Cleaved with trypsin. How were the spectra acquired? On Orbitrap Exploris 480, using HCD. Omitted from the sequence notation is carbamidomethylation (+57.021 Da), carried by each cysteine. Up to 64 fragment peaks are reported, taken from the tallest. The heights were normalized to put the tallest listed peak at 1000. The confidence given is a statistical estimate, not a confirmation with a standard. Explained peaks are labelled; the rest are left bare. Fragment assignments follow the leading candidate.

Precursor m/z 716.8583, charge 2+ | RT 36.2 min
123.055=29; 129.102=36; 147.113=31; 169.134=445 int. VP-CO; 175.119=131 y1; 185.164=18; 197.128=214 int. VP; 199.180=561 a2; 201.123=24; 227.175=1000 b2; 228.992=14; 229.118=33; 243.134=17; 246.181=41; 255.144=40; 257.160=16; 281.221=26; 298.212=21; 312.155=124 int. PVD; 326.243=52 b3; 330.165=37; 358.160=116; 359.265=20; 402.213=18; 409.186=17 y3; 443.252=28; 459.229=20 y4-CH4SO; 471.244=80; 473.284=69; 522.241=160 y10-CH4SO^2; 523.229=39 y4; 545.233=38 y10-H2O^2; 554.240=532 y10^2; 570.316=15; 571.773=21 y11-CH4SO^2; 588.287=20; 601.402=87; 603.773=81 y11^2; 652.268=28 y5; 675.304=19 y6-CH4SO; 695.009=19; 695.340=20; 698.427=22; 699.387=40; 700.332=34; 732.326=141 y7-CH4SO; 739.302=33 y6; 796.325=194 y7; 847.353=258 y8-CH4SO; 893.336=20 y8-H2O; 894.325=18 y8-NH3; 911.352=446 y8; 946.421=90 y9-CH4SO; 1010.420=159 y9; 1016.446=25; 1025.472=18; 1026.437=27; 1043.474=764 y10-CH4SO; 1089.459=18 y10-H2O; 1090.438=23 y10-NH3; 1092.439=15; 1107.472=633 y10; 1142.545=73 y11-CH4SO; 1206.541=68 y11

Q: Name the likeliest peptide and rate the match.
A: ILVPVDGSENSM[Oxidation]R - very strong

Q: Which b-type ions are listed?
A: b2 and b3.

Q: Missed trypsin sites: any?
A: Missed sites: 0.

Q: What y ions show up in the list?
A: y1, y3, y4, y5, y6, y7, y8, y9, y10 and y11.